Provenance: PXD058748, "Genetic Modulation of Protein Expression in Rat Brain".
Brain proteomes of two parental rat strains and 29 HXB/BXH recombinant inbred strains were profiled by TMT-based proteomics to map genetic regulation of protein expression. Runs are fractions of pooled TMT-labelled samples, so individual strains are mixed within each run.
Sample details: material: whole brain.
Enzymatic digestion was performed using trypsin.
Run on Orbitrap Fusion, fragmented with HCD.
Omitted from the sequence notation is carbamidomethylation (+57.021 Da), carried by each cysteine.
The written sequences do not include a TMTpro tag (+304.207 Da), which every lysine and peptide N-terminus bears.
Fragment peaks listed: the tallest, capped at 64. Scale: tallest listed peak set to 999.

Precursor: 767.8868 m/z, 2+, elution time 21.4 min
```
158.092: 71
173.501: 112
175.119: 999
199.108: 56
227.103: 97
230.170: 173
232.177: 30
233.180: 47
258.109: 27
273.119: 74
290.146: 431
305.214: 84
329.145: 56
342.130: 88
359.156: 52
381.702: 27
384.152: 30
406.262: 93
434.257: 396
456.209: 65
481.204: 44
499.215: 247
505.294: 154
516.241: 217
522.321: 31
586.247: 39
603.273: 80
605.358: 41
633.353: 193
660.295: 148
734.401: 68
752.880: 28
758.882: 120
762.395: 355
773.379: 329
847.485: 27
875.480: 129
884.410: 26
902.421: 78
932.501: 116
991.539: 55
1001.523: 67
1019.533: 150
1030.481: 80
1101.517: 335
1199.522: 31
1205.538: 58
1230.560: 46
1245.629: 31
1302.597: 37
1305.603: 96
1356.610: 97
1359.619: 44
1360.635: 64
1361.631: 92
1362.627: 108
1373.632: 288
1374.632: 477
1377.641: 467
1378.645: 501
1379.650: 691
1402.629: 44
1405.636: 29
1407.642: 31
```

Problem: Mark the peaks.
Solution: 175.12 y1 | 290.15 y2 | 516.24 y4 | 603.27 y5 | 660.30 y6 | 773.38 y7 | 902.42 y8 | 1030.48 y9 | 1101.52 y10 | 434.26 b1 | 505.29 b2 | 633.35 b3 | 762.40 b4 | 875.48 b5 | 932.50 b6 | 1019.53 b7 | 1245.63 b9 | 158.09 y1-NH3 | 273.12 y2-NH3 | 499.22 y4-NH3 | 586.25 y5-NH3 | 884.41 y8-H2O | 1001.52 b7-H2O | 406.26 a1 | 605.36 a3 | 734.40 a4 | 847.49 a5 | 991.54 a7 | 758.88 parent-H2O 2+ | 199.11 internal-PE-CO | 227.10 internal-PE | 258.11 internal-QE | 329.15 internal-AQE | 342.13 internal-PED | 305.21 tag ion

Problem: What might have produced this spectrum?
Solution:
  EAQELGSPEDR, 99%

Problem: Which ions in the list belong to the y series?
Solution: y1, y2, y4, y5, y6, y7, y8, y9 and y10.

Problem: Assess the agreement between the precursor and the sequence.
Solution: Referenced to the computed m/z of 767.8871, the error is -0.3 ppm.

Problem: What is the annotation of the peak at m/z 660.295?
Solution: At m/z 660.295: y6, corresponding to the last 6 residues (GSPEDR), charge 1+.